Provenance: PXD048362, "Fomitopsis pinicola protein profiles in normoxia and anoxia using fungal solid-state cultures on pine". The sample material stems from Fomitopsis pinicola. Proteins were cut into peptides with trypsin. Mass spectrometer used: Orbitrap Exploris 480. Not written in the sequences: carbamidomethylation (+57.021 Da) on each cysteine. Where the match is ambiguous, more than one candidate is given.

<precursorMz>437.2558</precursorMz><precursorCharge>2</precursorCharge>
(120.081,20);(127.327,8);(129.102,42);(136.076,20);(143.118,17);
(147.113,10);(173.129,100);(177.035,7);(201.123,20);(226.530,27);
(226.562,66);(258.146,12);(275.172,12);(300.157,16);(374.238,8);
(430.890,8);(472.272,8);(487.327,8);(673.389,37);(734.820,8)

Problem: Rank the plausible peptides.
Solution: SLADIVQK, probability 99%

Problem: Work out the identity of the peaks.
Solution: y1 = 147.11 | y2 = 275.17 | y3 = 374.24 | y4 = 487.33 | y6 = 673.39 | b2 = 201.12 | y1-H2O = 129.10 | y2-NH3 = 258.15 | a2 = 173.13 | internal-LAD = 300.16

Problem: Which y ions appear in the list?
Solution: y1, y2, y3, y4 and y6.

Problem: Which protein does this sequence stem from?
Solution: V-type proton ATPase subunit C (FOMPIDRAFT_135508, S8EIN5, Fomitopsis schrenkii), residues 171 to 178.